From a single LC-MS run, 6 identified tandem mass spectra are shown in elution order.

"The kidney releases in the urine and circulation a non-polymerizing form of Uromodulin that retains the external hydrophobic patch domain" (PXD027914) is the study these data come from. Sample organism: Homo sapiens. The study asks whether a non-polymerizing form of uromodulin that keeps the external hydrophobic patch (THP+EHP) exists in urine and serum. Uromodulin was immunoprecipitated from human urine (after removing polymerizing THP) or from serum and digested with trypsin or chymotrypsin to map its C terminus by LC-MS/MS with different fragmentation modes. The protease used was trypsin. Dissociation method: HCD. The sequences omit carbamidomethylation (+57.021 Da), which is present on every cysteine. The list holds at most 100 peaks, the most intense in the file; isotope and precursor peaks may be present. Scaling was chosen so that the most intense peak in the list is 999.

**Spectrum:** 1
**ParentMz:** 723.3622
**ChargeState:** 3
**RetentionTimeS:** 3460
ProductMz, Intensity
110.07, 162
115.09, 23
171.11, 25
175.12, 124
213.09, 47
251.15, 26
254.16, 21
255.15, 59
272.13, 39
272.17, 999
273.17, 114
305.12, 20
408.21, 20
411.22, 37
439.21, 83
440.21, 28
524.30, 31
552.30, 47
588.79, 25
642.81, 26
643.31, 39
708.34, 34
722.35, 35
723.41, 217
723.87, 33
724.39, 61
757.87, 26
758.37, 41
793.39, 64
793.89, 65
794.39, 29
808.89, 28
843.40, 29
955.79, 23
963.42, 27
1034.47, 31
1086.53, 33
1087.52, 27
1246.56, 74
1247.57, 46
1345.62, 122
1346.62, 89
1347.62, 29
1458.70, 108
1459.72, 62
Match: VAMHLVCPSRYEAAVPDPR [0.90]
Residues the ladder does not order: V1-A2, M3-H4, V6-A13, V15-D17
Peak identities:
imm(H) 110.07
b2 171.11
y1 175.12
int(PD) 213.09
y2-H2O 254.16
y2-NH3 255.15
y2 272.17
y2 isotope 273.17
a4 411.22
b4 439.21
a5 524.30
b5 552.30
b13++ 757.87
b13++ isotope 758.37
b14++ 793.39
b14++ isotope 793.89
b14++ 2nd isotope 794.39
y14++ 808.89

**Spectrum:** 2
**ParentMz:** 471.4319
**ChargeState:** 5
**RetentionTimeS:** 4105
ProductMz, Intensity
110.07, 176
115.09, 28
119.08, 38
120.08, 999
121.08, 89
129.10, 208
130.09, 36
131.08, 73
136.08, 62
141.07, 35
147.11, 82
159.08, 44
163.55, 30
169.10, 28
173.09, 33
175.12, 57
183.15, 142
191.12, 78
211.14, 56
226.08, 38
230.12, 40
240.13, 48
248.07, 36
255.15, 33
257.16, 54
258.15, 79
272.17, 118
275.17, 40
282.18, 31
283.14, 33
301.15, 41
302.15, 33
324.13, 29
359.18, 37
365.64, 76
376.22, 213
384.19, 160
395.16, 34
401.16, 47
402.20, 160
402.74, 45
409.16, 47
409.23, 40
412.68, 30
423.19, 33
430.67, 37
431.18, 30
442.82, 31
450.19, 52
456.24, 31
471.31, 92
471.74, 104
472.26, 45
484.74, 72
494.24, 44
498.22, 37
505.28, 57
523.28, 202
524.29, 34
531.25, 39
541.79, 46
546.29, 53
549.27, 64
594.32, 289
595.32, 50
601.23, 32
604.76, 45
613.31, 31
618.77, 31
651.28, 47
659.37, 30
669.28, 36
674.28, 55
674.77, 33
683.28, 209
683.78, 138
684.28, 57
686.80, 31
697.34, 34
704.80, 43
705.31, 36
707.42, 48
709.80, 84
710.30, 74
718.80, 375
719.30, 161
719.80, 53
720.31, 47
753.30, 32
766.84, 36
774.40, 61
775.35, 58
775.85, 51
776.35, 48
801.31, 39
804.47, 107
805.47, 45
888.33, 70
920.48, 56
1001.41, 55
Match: KGDTFSCM[+15.9949]VGHEALPLAFTQK [0.99]
Residues the ladder does not order: K1-D3, S6-H11
Peak identities:
imm(H) 110.07
imm(F) 120.08
imm(F) isotope 121.08
y1-H2O 129.10
y1-NH3 130.09
y1 147.11
b2-NH3 169.10
int(LP-CO) 183.15
int(LP) 211.14
int(TQ) 230.12
int(SC) 248.07
y2-H2O 257.16
y2-NH3 258.15
y2 275.17
b3-H2O 283.14
b3 301.15
int(GHE) 324.13
y3 376.22
b4-H2O 384.19
b4 402.20
y7++ 402.74
y4-H2O 505.28
y4 523.28
b5-H2O 531.25
b5 549.27
y5 594.32
b11++ 618.77
b12-H2O++ 674.28
b12-H2O++ isotope 674.77
b12++ 683.28
b12++ isotope 683.78
b12++ 2nd isotope 684.28
y6 707.42
b13-H2O++ 709.80
b13-H2O++ isotope 710.30
b13++ 718.80
b13++ isotope 719.30
b13++ 2nd isotope 719.80
b14-NH3++ 766.84
b14++ 775.35
b14++ isotope 775.85
b14++ 2nd isotope 776.35
y7 804.47
y7 isotope 805.47

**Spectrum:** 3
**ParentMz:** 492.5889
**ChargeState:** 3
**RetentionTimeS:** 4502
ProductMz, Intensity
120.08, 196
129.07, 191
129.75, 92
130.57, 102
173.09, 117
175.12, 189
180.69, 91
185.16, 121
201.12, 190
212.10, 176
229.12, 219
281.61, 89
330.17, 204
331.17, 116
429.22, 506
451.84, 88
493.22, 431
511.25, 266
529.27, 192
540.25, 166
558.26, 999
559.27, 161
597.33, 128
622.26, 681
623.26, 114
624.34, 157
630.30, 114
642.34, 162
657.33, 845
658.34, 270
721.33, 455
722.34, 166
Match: AGATLDLLVENM[+15.9949]GR [0.90]
Residues the ladder does not order: A1-G2, A3-D6, E10-G13
Peak identities:
b2 129.07
y1 175.12
y4-CH4SO 429.22
b6-H2O 511.25
b6 529.27
y5-CH4SO 558.26
y5-CH4SO isotope 559.27
y5 622.26
y5 isotope 623.26
b7-H2O 624.34
b7 642.34
y6-CH4SO 657.33
y6-CH4SO isotope 658.34
y6 721.33

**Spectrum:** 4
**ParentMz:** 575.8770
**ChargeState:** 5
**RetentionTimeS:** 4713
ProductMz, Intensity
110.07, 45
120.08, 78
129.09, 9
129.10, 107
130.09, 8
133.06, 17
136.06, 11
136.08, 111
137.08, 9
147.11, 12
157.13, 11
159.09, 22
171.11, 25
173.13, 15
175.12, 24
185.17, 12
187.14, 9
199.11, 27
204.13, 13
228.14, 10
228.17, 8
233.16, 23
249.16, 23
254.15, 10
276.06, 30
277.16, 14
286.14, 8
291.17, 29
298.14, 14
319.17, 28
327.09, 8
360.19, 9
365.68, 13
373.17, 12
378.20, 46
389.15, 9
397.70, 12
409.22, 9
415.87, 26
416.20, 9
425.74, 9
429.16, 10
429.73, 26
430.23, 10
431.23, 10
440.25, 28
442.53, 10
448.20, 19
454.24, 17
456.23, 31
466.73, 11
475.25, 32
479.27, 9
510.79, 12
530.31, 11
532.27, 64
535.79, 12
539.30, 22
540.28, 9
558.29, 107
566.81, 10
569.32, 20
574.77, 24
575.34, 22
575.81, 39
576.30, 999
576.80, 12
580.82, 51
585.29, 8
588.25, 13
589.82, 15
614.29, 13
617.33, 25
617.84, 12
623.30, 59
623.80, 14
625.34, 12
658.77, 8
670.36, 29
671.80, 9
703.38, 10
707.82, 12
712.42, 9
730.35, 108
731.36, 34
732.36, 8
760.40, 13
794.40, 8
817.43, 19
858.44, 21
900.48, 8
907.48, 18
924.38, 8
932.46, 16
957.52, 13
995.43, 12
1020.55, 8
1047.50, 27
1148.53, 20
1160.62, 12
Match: DCLQALEDGHDTSSIYLVKPENTNR [0.90]
Residues the ladder does not order: D1-C2, Q4-A5, L6-I15, P20-N24
Peak identities:
imm(H) 110.07
imm(Y) 136.08
imm(Y) isotope 137.08
y1 175.12
b2 276.06
y6++ 365.68
b3 389.15
y7++ 429.73
y7++ isotope 430.23
y8++ 479.27
y9++ 535.79
b5 588.25
y10++ 617.33
y10++ isotope 617.84
y6 730.35
y7 858.44
y8 957.52
Probable co-eluting peptide: FLTHTHGLLGTLNNDPTDDFTLHSGR/5 at m/z 576.69, with y3 319.17, y4 456.23, y5 569.32, y6 670.36, y7 817.43, b8 907.48, y8 932.46, y10 1148.53

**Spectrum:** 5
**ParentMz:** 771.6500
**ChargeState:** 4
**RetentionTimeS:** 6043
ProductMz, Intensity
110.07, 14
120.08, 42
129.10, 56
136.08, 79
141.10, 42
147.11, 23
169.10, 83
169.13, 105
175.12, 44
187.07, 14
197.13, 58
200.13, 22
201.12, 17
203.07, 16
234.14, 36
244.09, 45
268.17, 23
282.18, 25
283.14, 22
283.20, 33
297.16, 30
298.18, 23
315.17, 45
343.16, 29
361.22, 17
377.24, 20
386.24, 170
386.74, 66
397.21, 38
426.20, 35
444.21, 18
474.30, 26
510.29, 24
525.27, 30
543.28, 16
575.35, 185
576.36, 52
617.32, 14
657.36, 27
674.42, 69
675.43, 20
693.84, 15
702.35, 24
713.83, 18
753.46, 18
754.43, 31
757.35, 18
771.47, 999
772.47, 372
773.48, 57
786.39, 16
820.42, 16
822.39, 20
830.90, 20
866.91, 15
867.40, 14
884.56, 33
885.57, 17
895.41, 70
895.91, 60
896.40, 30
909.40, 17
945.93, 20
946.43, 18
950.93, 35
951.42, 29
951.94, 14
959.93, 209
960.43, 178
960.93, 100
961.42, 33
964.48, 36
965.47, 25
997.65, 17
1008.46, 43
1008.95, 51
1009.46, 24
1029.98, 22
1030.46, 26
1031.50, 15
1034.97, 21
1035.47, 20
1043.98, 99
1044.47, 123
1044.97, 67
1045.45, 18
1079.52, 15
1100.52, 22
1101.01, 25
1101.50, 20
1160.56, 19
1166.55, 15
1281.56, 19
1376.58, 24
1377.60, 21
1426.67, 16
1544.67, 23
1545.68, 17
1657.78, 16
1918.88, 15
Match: ADGVTVTCKVEHESFEEPALIPVTLSVR [0.99]
Residues the ladder does not order: A1-D2, T7-E11, H12-E13, S26-V27
Peak identities:
imm(H) 110.07
imm(F) 120.08
int(PA-CO) 141.10
int(PA) 169.10
int(PV-CO) 169.13
y1 175.12
b2 187.07
int(PV) 197.13
int(VT) 201.12
b3 244.09
int(PAL) 282.18
int(PVT) 298.18
a4 315.17
b4 343.16
y3 361.22
y7-H2O++ 377.24
y7++ 386.24
y7++ isotope 386.74
b5-H2O 426.20
b5 444.21
y4 474.30
b6-H2O 525.27
b6 543.28
y5 575.35
y5 isotope 576.36
y6 674.42
y6 isotope 675.43
b13++ 713.83
y7-H2O 753.46
b14++ 757.35
b15-NH3++ 822.39
b15++ 830.90
y8 884.56
y8 isotope 885.57
b16++ 895.41
b16++ isotope 895.91
b17-H2O++ 950.93
b17-H2O++ isotope 951.42
b17++ 959.93
b17++ isotope 960.43
b17++ 2nd isotope 960.93
b17++ 3rd isotope 961.42
y9 997.65
b18++ 1008.46
b18++ isotope 1008.95
b18++ 2nd isotope 1009.46
b19-H2O++ 1034.97
b19-H2O++ isotope 1035.47
b19++ 1043.98
b19++ isotope 1044.47
b19++ 2nd isotope 1044.97
b20++ 1100.52
b11 1160.56
b13 1426.67
b17 1918.88

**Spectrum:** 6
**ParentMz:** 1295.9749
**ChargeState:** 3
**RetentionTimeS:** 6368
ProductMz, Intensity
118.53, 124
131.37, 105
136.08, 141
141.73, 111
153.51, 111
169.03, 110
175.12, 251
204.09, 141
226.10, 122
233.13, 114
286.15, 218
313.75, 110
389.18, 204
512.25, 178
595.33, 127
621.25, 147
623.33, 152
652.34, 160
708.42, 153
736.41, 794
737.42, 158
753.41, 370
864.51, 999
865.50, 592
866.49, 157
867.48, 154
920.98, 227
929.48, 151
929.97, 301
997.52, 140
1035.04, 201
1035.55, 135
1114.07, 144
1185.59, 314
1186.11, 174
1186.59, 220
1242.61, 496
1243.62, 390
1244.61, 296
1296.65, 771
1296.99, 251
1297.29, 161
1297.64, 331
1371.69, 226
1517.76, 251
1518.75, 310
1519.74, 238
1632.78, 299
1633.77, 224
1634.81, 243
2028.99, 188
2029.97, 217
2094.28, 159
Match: REHSLIKPYQGVGSSSMPLWDFQGSTMLTSQYVR [0.90]
Residues the ladder does not order: R1-E2, H3-L5, P8-M17, P18-W20, F22-Q23, S25-T26, M27-L28, S30-V33
Peak identities:
imm(Y) 136.08
y1 175.12
b2 286.15
int(PYQ) 389.18
int(PLWD) 512.25
a5 595.33
b5 623.33
y5 652.34
a6 708.42
b6 736.41
b6 isotope 737.42
y6 753.41
b7 864.51
b7 isotope 865.50
b17++ 929.48
y8 997.52
y10 1185.59
y10 isotope 1186.59
y11 1242.61
y11 isotope 1243.62
y11 2nd isotope 1244.61
y13 1517.76
y14 1632.78
y14 isotope 1633.77
y17 2028.99